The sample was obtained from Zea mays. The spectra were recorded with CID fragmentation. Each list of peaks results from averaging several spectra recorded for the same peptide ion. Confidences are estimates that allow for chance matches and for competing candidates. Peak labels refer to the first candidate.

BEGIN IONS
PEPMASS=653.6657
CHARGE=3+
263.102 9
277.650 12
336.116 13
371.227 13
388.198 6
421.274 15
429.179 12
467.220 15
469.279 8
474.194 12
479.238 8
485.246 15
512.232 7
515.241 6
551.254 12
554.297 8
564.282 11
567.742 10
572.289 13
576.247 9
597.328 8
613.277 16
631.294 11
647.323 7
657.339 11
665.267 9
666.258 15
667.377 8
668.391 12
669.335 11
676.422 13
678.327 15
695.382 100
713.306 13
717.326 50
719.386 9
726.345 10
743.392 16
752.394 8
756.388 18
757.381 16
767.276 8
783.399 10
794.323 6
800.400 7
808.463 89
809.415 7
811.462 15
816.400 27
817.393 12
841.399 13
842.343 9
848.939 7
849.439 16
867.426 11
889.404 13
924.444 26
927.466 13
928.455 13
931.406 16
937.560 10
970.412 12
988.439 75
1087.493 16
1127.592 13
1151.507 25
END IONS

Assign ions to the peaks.
263.102 [y2]; 336.116 [internal YGD]; 388.198 [b3]; 421.274 [internal PPII]; 474.194 [y4]; 485.246 [b4]; 564.282 [b5-H2O]; 567.742 [y10-NH3^2]; 572.289 [b10^2]; 576.247 [y10^2]; 613.277 [y5-NH3]; 667.377 [a6]; 695.382 [b6]; 717.326 [y6]; 743.392 [b13^2]; 752.394 [y7-CH4SO]; 783.399 [b14-NH3^2]; 808.463 [b7]; 816.400 [y7]; 817.393 [y7+i]; 848.939 [b15^2]; 867.426 [y8-CH4SO]; 924.444 [y9-CH4SO]; 931.406 [y8]; 970.412 [y9-H2O]; 988.439 [y9]; 1087.493 [y10-CH4SO]; 1151.507 [y10]

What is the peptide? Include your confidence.
C[Carbamidomethyl]VKPPIIYGDVSRPNPM[Oxidation]
Match confidence: 0.99

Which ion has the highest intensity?
Ion b6 is the peak at m/z 695.382: the first 6 residues (CVKPPI), charge 1+.